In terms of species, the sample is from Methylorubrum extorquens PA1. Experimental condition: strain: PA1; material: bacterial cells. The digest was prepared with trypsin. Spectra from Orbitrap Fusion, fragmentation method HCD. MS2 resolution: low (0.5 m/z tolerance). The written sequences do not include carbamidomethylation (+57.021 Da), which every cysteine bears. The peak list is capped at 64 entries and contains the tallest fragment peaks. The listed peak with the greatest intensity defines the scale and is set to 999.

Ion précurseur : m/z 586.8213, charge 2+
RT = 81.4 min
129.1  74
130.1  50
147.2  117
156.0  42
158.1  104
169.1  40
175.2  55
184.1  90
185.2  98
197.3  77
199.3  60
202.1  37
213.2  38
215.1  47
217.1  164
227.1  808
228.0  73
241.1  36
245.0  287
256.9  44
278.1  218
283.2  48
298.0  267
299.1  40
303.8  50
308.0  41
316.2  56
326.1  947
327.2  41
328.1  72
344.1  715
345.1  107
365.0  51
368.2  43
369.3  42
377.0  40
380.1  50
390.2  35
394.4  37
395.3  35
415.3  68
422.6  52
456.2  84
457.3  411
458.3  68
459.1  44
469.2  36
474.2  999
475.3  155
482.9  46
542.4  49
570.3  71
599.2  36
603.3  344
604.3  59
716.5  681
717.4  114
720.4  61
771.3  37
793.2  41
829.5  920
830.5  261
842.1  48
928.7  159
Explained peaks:
m/z 147.2: y1 +K
m/z 278.1: y2 +M
m/z 474.2: y4 +PV
m/z 603.3: y5 +E
m/z 716.5: y6 +L
m/z 829.5: y7 +L
m/z 928.7: y8 +V
m/z 158.1: b2 +[+43.0058]-GG
m/z 245.0: b3 +S
m/z 344.1: b4 +V
m/z 457.3: b5 +L
m/z 570.3: b6 +L
m/z 129.1: y1-H2O
m/z 227.1: b3-H2O
m/z 326.1: b4-H2O
m/z 217.1: a3
m/z 316.2: a4
m/z 542.4: a6
m/z 456.2: y4-H2O or y8-H2O++
m/z 458.3: b5 isotope
m/z 475.3: y4 isotope
m/z 604.3: y5 isotope
m/z 717.4: y6 isotope
m/z 830.5: y7 isotope
Candidate sequences: {"[+43.0058]-GGSVLLEPVMK": "85%"}
Modified residues: carbamylation on the N-terminus
Formula: C51H89N13O16S
Mass error: +0.8 ppm
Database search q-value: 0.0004
From protein: Elongation factor G (fusA, A9W4P8)
Organism: Methylorubrum extorquens